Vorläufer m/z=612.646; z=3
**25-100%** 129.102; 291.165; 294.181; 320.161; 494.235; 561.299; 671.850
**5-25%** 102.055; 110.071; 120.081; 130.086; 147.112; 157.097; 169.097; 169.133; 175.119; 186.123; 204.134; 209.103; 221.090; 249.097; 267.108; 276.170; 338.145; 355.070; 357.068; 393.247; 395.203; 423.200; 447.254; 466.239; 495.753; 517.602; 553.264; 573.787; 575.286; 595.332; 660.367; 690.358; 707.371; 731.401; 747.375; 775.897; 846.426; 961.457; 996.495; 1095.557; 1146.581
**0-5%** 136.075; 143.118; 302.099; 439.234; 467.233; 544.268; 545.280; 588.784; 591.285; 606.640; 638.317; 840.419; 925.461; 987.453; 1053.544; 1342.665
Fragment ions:
immonium E 102.055
immonium H 110.071
a2 129.102
y1-NH3 130.086
y1 147.112
b2 157.097
internal AP 169.097
y2-H2O 186.123
y2 204.134
internal HA 209.103
internal EH-H2O 249.097
internal EH 267.108
y3 291.165
internal DDA 302.099
internal EHA 338.145
a4 395.203
b4 423.200
y5 447.254
a5 466.239
b5 494.235
b10++ 495.753
y16+++ 517.602
y6-NH3 544.268
y11++ 545.280
b11++ 553.264
y6 561.299
y12++ 573.787
b12++ 588.784
b6 591.285
parent-H2O+++ 606.640
b13++ 638.317
y7 660.367
y14++ 671.850
b7 690.358
y15++ 707.371
y8 731.401
b8 747.375
y16++ 775.897
y17++ 840.419
y9 846.426
y10 961.457
y12 1146.581
Likeliest peptide: GVEHAPVGKDDAVNGVSGK
Reliability: near certain, 99%
PTMs: none
Chemical formula: C77H126N24O28
Backbone bonds with an ion: 16 of 18
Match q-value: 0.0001
From protein: Glycoprotease 2 (GCP2, A0A176WL81)
Location: 335-353

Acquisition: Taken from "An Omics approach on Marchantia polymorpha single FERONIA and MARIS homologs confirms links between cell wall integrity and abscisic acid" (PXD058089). organism=Marchantia polymorpha. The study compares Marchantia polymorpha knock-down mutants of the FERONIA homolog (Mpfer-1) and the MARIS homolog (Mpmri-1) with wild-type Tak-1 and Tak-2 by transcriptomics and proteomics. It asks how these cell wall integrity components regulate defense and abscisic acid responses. The sample: run type: fraction series; material: thallus with rhizoids; pooled conditions: Tak-1, Tak-2, Mpfer-1, Mpmri-1; extract: strong cation exchange fractionation; fraction: SCX fraction 7. The protein sample was treated with trypsin for digestion. Fragment spectra were generated by HCD and measured on Q Exactive Plus.